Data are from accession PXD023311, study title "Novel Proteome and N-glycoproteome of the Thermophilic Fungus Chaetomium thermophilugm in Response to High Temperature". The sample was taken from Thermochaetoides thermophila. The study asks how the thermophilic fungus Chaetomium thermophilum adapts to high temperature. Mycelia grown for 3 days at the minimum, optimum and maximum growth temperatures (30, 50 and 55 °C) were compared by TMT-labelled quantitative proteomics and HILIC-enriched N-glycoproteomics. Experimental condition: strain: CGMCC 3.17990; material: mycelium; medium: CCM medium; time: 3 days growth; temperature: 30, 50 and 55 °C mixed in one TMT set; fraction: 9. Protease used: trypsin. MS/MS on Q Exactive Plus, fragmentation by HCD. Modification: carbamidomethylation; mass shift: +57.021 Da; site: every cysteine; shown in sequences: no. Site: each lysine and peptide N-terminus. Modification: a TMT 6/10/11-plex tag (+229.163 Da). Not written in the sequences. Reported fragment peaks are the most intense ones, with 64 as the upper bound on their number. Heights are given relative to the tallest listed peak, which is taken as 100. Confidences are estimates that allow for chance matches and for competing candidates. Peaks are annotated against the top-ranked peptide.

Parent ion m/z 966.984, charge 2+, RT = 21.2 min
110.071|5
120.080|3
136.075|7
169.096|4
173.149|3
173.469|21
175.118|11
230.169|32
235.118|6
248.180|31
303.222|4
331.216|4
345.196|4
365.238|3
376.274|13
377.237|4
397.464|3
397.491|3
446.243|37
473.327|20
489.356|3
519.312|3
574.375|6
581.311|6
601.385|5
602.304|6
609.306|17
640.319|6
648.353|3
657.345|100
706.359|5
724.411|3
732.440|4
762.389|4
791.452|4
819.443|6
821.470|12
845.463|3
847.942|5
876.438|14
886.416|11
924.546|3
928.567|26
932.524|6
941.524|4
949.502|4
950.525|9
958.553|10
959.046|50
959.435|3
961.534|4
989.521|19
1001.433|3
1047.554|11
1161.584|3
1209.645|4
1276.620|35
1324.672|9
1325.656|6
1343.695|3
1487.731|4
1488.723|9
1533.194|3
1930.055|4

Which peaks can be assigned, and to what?
175.12 is y1; 657.35 is y5; 886.42 is y7; 1001.43 is y8; 1324.67 is y11; 1487.73 is y12; 331.22 is b1; 446.24 is b2; 609.31 is b3; 706.36 is b4; 819.44 is b5; 932.52 is b6; 1047.55 is b7; 1276.62 is b9; 640.32 is y5-NH3; 303.22 is a1; 581.31 is a3; 791.45 is a5; 235.12 is internal PH; 110.07 is imm. H; 120.08 is imm. F; 136.08 is imm. Y; 230.17 is cleaved tag

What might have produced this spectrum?
TDYPLIDNDPHFTR 0.99

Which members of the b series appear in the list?
b1, b2, b3, b4, b5, b6, b7 and b9.